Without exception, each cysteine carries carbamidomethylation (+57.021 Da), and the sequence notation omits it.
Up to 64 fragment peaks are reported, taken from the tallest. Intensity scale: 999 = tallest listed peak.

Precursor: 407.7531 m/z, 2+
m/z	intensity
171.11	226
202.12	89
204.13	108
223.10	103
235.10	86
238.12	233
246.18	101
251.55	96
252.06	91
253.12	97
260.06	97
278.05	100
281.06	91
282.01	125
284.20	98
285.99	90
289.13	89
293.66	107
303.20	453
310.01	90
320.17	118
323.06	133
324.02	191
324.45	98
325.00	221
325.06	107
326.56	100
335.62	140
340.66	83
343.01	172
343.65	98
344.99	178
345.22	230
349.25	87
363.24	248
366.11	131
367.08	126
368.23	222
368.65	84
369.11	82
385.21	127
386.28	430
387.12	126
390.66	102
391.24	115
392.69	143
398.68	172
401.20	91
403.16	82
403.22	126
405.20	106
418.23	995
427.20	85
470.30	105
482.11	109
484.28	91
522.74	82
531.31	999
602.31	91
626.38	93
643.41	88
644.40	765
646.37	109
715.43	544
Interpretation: VAILN[+0.9840]GVK (high)
Mods: deamidation on N5
Theoretical neutral mass: 813.4960 Da
Matched intensity: 37%
Backbone bonds with an ion: 6 of 7
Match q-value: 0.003
Protein: Major capsid protein (gp32, A9J7B7)
Location: 233-240
Taxon: Pseudomonas phage
Measured neutral mass: 813.492 Da
Residues the ladder does not order: V7-K8
Identified fragments: 246.18 (y2), 303.20 (y3), 418.23 (y4), 531.31 (y5), 644.40 (y6), 715.43 (y7), 284.20 (b3), 401.20 (y4-NH3), 385.21 (internal-LN[+0.9840]GV)

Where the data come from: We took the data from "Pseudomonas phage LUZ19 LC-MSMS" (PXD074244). Biological source: Pseudomonas phage LUZ19. Digestion enzyme: trypsin. Instrument of acquisition: impact II.